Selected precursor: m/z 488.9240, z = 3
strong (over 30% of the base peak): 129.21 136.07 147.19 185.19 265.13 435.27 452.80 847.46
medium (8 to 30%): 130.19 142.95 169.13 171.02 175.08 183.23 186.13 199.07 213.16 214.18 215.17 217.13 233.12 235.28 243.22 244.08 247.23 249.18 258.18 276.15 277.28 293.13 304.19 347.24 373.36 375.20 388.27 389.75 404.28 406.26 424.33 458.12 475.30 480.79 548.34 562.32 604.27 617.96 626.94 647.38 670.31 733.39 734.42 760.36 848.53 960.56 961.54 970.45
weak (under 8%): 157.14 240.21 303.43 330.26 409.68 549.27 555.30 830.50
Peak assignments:
y1 +R 175.08
y2 +T 276.15
y3 +A 347.24
y8 960.56
y8^2+ 480.79
b7 847.46
b7^2+ 424.33
y1-18 157.14
y2-18 258.18
y3-17 330.26
b7-17 830.50
b5 or y9^2+ 562.32
imm Y 136.07
b7 M+1 848.53
Interpretation: LDIYGERRDATR, 0.70 / LHHVDESVGSKTR, 0.10

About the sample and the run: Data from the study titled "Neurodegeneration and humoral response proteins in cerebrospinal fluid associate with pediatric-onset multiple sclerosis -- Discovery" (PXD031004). This sample is of Homo sapiens origin. Sample conditions: material: cerebrospinal fluid; time: first demyelinating attack. Protein cleavage by trypsin. The mass spectrometer was Orbitrap Fusion. MS2 resolution: low (0.5 m/z tolerance).